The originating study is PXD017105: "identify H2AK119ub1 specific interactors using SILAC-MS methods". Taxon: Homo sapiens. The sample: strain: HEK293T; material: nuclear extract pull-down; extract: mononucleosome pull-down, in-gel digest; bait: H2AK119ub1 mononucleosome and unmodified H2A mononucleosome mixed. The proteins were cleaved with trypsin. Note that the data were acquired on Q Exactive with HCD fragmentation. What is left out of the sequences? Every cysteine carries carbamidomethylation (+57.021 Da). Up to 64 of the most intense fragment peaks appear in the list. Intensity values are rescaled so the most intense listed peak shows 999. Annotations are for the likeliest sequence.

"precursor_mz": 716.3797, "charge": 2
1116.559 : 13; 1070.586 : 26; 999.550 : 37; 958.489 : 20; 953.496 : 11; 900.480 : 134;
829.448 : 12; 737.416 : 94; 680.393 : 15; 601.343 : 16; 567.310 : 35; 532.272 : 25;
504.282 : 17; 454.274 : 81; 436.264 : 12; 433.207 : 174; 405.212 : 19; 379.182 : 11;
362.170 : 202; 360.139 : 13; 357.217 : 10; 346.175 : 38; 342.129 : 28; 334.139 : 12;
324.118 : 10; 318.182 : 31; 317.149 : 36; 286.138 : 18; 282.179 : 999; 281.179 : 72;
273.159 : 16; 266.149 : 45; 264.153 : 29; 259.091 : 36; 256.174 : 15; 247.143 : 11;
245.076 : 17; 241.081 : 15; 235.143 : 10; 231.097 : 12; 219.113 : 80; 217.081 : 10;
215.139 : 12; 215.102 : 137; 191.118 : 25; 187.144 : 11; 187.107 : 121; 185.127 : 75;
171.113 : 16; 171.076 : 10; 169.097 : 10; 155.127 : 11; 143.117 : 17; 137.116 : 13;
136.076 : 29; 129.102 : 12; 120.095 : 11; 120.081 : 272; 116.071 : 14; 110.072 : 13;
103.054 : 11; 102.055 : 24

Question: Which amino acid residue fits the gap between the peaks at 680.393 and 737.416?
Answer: The observed gap, 57.023, agrees with the residue mass of glycine (G), 57.021.

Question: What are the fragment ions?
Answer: 282.18 is y2+, 120.08 is Imm-F, 362.17 is b3+, 433.21 is b4+, 215.10 is b2+, 900.48 is y8+, 187.11 is a2+, 737.42 is y7+, 219.11 is internal FA, 185.13 is y1+, 999.55 is y9+, 567.31 is y5+, 318.18 is internal VFA, 136.08 is Imm-Y, 1070.59 is y10+, 191.12 is internal FA-CO, 532.27 is b5+, 405.21 is a4+, 286.14 is internal AVD, 504.28 is a5+, 143.12 is internal AV-CO, 171.11 is internal AV, 680.39 is y6+, 247.14 is internal VF

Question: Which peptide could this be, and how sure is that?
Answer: DVFAVYGIAVDPR[Label:13C(6)15N(4)]
Probability: 99%